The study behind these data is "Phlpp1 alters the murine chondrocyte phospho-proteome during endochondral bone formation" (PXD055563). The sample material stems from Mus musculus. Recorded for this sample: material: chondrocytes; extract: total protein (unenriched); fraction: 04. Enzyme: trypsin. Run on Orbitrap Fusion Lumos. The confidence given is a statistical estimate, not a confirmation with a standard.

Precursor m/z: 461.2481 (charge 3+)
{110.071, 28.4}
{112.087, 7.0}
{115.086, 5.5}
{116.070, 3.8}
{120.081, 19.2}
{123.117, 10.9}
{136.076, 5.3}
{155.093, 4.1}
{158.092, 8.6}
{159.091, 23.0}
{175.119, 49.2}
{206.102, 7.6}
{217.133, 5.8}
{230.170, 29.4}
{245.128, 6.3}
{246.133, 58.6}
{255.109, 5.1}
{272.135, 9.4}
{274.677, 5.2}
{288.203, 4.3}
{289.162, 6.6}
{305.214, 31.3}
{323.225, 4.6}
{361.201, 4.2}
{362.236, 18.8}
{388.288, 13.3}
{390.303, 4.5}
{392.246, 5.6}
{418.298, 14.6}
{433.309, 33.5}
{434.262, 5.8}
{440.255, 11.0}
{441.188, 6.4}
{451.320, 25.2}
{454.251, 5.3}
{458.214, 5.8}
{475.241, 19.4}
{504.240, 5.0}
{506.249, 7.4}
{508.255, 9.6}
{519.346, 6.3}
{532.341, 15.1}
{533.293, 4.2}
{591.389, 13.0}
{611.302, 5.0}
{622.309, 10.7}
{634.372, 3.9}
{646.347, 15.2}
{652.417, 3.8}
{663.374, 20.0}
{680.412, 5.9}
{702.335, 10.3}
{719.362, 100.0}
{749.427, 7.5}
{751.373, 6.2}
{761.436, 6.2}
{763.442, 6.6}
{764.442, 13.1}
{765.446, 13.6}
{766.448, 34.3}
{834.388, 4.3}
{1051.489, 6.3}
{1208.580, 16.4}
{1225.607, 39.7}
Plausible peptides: {"(+304.21)-SRDPFWNR": "99%"}
Modified residues: a TMTpro tag on the N-terminus
Molecular formula: C56[13C]7H93N17[15N]2O16
Precursor mass error: +0.1 ppm
Explained intensity: 39%
Species: Mus musculus
Observed mass: 1380.722 Da
Residues the ladder does not order: none
Annotation:
- 112.09: imm(R-NH3)
- 120.08: imm(F)
- 158.09: y1-NH3
- 159.09: imm(W)
- 175.12: y1
- 272.14: y2-NH3
- 274.68: b2++
- 289.16: y2
- 305.21: intact tag
- 392.25: b1
- 454.25: b5++
- 458.21: y3-NH3
- 475.24: y3
- 622.31: y4
- 646.35: b3-NH3
- 663.37: b3
- 702.34: y5-NH3
- 719.36: y5
- 834.39: y6